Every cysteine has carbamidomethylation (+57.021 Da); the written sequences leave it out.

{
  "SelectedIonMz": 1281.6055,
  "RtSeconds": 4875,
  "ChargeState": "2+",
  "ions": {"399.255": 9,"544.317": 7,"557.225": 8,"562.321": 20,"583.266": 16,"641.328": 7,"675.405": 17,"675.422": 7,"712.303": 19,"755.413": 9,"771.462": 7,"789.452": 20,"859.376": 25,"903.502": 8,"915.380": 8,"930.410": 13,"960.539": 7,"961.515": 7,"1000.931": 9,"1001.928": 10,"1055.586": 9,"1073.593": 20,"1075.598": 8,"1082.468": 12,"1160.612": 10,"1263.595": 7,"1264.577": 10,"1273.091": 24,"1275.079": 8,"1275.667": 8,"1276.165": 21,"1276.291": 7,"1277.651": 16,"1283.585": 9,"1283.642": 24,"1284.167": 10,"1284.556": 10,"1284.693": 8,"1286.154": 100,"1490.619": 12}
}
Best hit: ALTIYINNGISQDDNAFEFCTR, secure, 99%
Mass error: +4.2 ppm; Explained intensity: 42%; Observed mass: 2561.196 Da; Termini: one end was not made by the enzyme; Residues whose order the peaks leave open: A1-I4, G9-I10, Q12-N15, F19-R22
Peaks accounted for:
y4 583.266
y5 +E 712.303
y6 +F 859.376
y7 +A 930.410
y17^2 1000.931
y18^2 +Y 1082.468
b4 399.255
b5 +Y 562.321
b6 +I 675.405
b7 +N 789.452
b8 +N 903.502
b10 +GI 1073.593
b11 +S 1160.612
b5-18 544.317
b10-18 1055.586
precursor-17^2 1273.091

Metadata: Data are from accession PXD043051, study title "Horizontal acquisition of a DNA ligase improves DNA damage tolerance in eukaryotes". The sample is from Adineta vaga. The sample: material: whole animal soluble protein extract. Protease: trypsin. Instrument: timsTOF Pro.